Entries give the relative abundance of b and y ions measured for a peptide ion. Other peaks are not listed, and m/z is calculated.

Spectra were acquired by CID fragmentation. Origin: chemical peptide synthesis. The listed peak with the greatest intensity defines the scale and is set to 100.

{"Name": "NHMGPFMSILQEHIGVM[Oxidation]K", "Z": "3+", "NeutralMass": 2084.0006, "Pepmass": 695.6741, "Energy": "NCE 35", "mass_to_charge": [252.109, 294.148, 350.694, 383.150, 393.217, 440.171, 450.238, 451.686, 508.228, 535.787, 563.322, 564.770, 592.329, 628.799, 635.845, 684.292, 700.381, 701.365, 761.850, 815.333, 818.392, 823.426, 829.424, 846.903, 851.936, 896.437, 902.365, 917.457, 957.482, 969.955, 1015.449, 1070.566, 1128.533, 1270.682, 1385.634], "ab": [12, 2, 2, 9, 1, 3, 11, 5, 2, 3, 7, 4, 2, 1, 2, 71, 3, 2, 10, 3, 12, 17, 8, 5, 73, 10, 3, 100, 8, 12, 5, 5, 2, 1, 2], "label": ["b2", "y2", "y6++", "b3", "y3", "b4", "y4", "b8++", "b9++", "y9++", "y5", "b10++", "y10++", "b11++", "y11++", "b6", "y6", "y12++", "b13++", "b7", "b14++", "y14++", "y7", "b15++", "y15++", "b16++", "b8", "y16++", "y8", "b17++", "b9", "y9", "b10", "y11", "b12"]}

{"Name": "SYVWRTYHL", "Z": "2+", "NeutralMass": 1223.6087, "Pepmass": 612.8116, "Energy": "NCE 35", "mass_to_charge": [251.103, 269.161, 350.171, 397.203, 432.224, 438.230, 478.735, 487.764, 533.272, 536.250, 547.264, 569.296, 689.373, 692.352, 793.399, 875.452, 956.462, 974.521, 1093.521], "ab": [11, 8, 3, 1, 3, 4, 3, 17, 52, 2, 100, 9, 5, 3, 4, 15, 21, 9, 4], "label": ["b2", "y2", "b3", "b6++", "y3", "y6++", "b7++", "y7++", "y4", "b4", "b8++", "y8++", "y5", "b5", "b6", "y6", "b7", "y7", "b8"]}

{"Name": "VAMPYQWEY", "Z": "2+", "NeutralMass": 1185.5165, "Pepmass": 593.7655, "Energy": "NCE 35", "mass_to_charge": [171.113, 182.081, 302.153, 311.124, 399.206, 497.203, 562.269, 625.262, 690.328, 788.325, 876.407, 885.378, 1005.450], "ab": [1, 33, 19, 7, 3, 78, 30, 17, 100, 3, 20, 91, 78], "label": ["b2", "y1", "b3", "y2", "b4", "y3", "b5", "y4", "b6", "y5", "b7", "y6", "b8"]}

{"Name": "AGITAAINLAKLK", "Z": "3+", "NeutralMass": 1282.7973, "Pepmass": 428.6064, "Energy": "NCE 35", "mass_to_charge": [129.066, 242.150, 343.198, 400.274, 414.235, 435.792, 459.329, 471.311, 521.835, 569.353, 578.377, 598.356, 606.887, 686.456], "ab": [1, 4, 5, 2, 2, 6, 2, 25, 100, 3, 22, 3, 18, 1], "label": ["b2", "b3", "b4", "y7++", "b5", "y8++", "y4", "y9++", "y10++", "b12++", "y11++", "b7", "y12++", "y6"]}

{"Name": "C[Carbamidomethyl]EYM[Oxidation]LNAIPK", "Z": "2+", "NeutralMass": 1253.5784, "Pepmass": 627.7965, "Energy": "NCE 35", "mass_to_charge": [244.166, 271.668, 290.081, 328.211, 357.250, 401.728, 428.287, 453.144, 483.260, 542.330, 547.781, 600.179, 655.414, 713.263, 802.449, 827.306, 898.343, 965.512, 1011.427, 1108.480], "ab": [100, 11, 24, 4, 20, 9, 22, 33, 16, 76, 4, 36, 24, 11, 24, 11, 22, 71, 98, 7], "label": ["y2", "y5++", "b2", "y6++", "y3", "y7++", "y4", "b3", "y8++", "y5", "y9++", "b4", "y6", "b5", "y7", "b6", "b7", "y8", "b8", "b9"]}

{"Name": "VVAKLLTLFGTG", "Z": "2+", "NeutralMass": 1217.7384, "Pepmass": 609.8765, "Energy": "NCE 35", "mass_to_charge": [177.087, 199.144, 234.108, 270.181, 312.726, 363.250, 381.177, 398.276, 475.289, 493.326, 494.261, 511.360, 521.837, 560.342, 572.360, 595.309, 624.444, 708.393, 725.492, 821.477, 838.576, 949.572, 985.644, 1020.609, 1042.666], "ab": [2, 4, 11, 4, 2, 31, 43, 7, 8, 10, 40, 18, 14, 19, 88, 98, 100, 9, 43, 8, 91, 2, 55, 20, 12], "label": ["y2", "b2", "y3", "b3", "b6++", "b7++", "y4", "b4", "y9++", "b9++", "y5", "b5", "b10++", "y11++", "b11++", "y6", "b6", "y7", "b7", "y8", "b8", "y9", "b9", "y10", "b10"]}